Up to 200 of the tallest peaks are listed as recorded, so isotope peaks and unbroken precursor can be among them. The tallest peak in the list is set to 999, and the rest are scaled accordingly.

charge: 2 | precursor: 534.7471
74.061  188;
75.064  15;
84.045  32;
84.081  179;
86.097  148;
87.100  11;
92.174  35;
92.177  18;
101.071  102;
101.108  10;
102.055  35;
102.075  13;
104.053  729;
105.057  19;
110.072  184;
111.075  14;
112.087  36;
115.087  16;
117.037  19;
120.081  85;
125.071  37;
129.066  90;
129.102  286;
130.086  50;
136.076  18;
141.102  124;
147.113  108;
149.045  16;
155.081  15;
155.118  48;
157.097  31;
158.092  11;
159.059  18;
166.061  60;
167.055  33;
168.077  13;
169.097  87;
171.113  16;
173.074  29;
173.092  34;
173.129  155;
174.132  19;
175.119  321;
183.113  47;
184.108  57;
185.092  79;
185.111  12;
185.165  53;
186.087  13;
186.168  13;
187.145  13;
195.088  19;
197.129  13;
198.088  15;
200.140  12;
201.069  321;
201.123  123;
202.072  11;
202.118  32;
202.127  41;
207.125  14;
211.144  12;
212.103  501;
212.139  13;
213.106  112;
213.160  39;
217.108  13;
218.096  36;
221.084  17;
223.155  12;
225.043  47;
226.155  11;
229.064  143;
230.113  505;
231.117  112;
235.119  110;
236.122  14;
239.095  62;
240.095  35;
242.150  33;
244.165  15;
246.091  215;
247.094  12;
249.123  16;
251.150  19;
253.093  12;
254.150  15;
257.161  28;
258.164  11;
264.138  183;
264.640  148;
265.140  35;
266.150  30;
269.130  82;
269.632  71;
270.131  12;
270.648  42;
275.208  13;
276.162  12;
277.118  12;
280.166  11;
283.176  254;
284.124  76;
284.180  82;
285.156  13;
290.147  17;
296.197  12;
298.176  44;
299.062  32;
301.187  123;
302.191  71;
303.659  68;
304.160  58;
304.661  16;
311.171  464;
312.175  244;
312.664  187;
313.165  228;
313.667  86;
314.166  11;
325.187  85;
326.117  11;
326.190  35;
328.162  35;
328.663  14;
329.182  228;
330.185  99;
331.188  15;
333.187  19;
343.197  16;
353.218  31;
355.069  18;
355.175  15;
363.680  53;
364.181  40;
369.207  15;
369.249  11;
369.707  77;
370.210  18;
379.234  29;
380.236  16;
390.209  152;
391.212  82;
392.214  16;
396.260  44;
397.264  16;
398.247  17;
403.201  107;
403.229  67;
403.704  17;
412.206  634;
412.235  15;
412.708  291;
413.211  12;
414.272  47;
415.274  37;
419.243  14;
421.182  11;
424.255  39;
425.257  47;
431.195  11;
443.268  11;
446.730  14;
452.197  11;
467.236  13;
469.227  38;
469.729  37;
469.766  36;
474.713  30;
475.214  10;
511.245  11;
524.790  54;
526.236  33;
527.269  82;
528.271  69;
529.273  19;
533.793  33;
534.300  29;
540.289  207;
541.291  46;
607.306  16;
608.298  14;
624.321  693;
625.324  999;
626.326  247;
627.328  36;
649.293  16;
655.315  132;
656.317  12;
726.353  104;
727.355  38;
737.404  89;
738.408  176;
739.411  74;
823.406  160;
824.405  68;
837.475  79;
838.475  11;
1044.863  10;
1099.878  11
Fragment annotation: 86.097 (L/I immonium) | 87.100 (L/I immonium 13C) | 104.053 (M immonium) | 105.057 (M immonium 13C) | 110.072 (H immonium) | 111.075 (H immonium 13C) | 112.087 (R-NH3 immonium) | 158.092 (y(1)-NH3) | 175.119 (y(1)) | 218.096 (a(2)) | 229.064 (b(2)-NH3) | 246.091 (b(2)) | 247.094 (b(2) 13C) | 270.648 (y(4)++) | 284.124 (internal PAD) | 290.147 (y(2)) | 326.117 (b(3)-NH3) | 328.162 (y(5)++) | 328.663 (y(5)++ 13C) | 363.680 (y(6)++) | 364.181 (y(6)++ 13C) | 403.201 (y(7)-H2O++) | 403.229 (y(3)) | 403.704 (y(7)-H2O++ 13C) | 412.206 (y(7)++) | 412.708 (y(7)++ 13C) | 413.211 (y(7)++ 13C2) | 421.182 (internal PADH) | 469.227 (y(8)++) | 469.729 (y(8)++ 13C) | 526.236 (parent-NH3++) | 540.289 (y(4)) | 541.291 (y(4) 13C) | 649.293 (internal PADHID) | 655.315 (y(5)) | 656.317 (y(5) 13C) | 726.353 (y(6)) | 727.355 (y(6) 13C) | 823.406 (y(7)) | 824.405 (y(7) 13C)
Interpretation: MNPADHIDR
Match confidence: 99%
Alternative assignments: nothing close
Elemental formula: C43H69N15O15S
Mass error: -2.0 ppm
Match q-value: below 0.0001
Taxon: Aliivibrio salmonicida
Neutral mass: 1067.480 Da
Stretches of unproven order: none
Another precursor seems to contribute: GATVLPHGTGR (2+, m/z 533.29): 129.066 (b(2)) | 230.113 (b(3)) | 329.182 (b(4)) | 333.187 (y(3)) | 390.209 (y(4)) | 527.269 (y(5)) | 624.321 (y(6)) | 737.404 (y(7))

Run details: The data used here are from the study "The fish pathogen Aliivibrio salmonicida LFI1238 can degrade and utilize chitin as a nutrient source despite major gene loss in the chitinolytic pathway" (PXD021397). The sample was taken from Aliivibrio salmonicida LFI1238. Proteins were subjected to digestion with trypsin. Spectra were acquired by HCD fragmentation; the instrument was Q Exactive.